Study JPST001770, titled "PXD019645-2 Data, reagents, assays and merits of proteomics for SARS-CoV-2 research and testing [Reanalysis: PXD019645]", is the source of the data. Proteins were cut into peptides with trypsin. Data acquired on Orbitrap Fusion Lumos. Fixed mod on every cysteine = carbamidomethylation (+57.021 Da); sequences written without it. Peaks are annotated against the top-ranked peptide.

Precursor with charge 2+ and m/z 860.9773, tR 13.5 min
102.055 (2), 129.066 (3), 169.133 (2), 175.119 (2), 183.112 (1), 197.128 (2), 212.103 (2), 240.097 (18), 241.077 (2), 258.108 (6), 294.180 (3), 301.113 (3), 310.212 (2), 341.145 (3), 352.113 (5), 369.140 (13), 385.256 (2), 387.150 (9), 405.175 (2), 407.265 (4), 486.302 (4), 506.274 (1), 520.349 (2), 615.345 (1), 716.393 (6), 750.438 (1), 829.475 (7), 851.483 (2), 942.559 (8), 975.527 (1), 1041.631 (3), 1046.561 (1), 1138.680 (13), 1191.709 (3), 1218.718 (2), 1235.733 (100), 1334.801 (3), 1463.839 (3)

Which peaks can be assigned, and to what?
102.055,a1
169.133,int VP-CO
175.119,y1
197.128,int VP
240.097,b2-H2O
258.108,b2
294.180,int VPP
310.212,int PVI
369.140,b3-H2O
385.256,y3
387.150,b3
407.265,int PPVI
486.302,y4
520.349,int PPVII
615.345,y5
716.393,y6
829.475,y7
942.559,y8
1041.631,y9
1138.680,y10
1235.733,y11
1334.801,y12
1463.839,y13

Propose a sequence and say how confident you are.
  EQEVPPVIITETPLR (99%)

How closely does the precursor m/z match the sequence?
Theoretical m/z = 860.9776, thus error = -0.4 ppm.